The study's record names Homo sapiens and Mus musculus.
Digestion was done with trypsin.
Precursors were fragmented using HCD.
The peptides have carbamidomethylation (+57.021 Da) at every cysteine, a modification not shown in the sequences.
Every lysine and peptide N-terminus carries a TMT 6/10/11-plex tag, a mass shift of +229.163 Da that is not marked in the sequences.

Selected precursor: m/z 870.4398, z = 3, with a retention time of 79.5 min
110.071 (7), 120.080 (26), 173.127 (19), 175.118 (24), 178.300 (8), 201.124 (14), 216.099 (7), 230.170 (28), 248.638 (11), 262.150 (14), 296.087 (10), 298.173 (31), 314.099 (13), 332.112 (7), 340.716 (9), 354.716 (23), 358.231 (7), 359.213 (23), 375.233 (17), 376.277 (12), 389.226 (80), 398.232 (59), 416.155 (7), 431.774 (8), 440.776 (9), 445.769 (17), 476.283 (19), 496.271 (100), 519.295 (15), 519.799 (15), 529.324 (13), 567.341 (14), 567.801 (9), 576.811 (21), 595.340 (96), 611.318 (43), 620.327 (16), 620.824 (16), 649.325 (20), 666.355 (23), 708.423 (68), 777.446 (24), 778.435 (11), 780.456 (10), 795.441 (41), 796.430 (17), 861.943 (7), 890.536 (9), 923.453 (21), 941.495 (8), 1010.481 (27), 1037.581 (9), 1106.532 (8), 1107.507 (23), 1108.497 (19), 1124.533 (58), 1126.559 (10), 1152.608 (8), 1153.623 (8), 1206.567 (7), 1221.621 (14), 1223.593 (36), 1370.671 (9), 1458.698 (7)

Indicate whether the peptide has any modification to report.
Yes. On the peptide: oxidation to kynurenine on W16.

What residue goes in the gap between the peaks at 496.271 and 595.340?
gap=99.069; residue=valine (V); residue mass=99.068

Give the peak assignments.
175.118 is y1+, 262.150 is y2+, 375.233 is y3+, 476.283 is y4+, 666.355 is y5+, 923.453 is y7+, 1010.481 is y8+, 1124.533 is y9+, 1223.593 is y10+, 1370.671 is y11+, 359.213 is b1+, 496.271 is b2+, 248.638 is b2++, 595.340 is b3+, 298.173 is b3++, 708.423 is b4+, 354.716 is b4++, 398.232 is b5++, 1037.581 is b7+, 519.295 is b7++, 1152.608 is b8+, 576.811 is b8++, 620.327 is b9++, 649.325 is y5-NH3+, 1106.532 is y9-H2O+, 1107.507 is y9-NH3+, 1206.567 is y10-NH3+, 777.446 is b5-H2O+, 389.226 is b5-H2O++, 890.536 is b6-H2O+, 445.769 is b6-H2O++, 567.801 is b8-H2O++, 1221.621 is b9-H2O+, 611.318 is b9-H2O++, 567.341 is a3+, 173.127 is int. IS-CO, 201.124 is int. IS, 216.099 is int. SQ, 110.071 is imm. H, 120.080 is imm. F, 230.170 is whole tag, 519.799 is b7++ isotope, 620.824 is b9++ isotope

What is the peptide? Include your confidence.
{"EHVISIEDSFVNSQEW[Trp->Kynurenin]TLSR": "very likely, 90%"}

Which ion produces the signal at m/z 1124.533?
The signal at m/z 1124.533 is annotated y9+: the last 9 residues (NSQEWTLSR), charge 1+.